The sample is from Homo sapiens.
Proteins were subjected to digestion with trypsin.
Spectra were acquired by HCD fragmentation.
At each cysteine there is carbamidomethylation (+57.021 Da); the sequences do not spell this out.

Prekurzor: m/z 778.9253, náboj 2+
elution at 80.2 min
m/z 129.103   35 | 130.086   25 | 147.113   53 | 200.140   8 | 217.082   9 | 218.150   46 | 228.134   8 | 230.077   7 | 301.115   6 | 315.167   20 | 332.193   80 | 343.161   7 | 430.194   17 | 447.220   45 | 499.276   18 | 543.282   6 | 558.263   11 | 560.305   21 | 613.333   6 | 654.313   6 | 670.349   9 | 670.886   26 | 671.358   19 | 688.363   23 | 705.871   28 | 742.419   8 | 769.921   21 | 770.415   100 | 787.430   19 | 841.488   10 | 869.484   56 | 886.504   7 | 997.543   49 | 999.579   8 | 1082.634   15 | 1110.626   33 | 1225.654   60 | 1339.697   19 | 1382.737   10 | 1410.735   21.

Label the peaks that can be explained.
m/z 147.11: y1
m/z 218.15: y2
m/z 332.19: y3
m/z 447.22: y4
m/z 560.31: y5
m/z 688.36: y6
m/z 787.43: y7
m/z 886.50: y8
m/z 999.58: y9
m/z 670.89: y12^2+
m/z 217.08: b2
m/z 558.26: b5
m/z 770.42: b7
m/z 869.48: b8
m/z 997.54: b9
m/z 499.28: b9^2+
m/z 1110.63: b10
m/z 1225.65: b11
m/z 613.33: b11^2+
m/z 1339.70: b12
m/z 670.35: b12^2+
m/z 1410.74: b13
m/z 705.87: b13^2+
m/z 129.10: y1-H2O
m/z 130.09: y1-NH3
m/z 200.14: y2-H2O
m/z 315.17: y3-NH3
m/z 430.19: y4-NH3
m/z 543.28: y5-NH3
m/z 742.42: a7
m/z 841.49: a8
m/z 1082.63: a10
m/z 1382.74: a13
m/z 769.92: precursor-H2O^2+
m/z 228.13: int(VQ)
m/z 230.08: int(DN)
m/z 301.12: int(DNA)
m/z 343.16: int(IDN)

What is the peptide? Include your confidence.
#1 SENARLVVQIDNAK (99%)

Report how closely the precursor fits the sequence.
The calculated m/z is 778.9232, so the error is +2.7 ppm.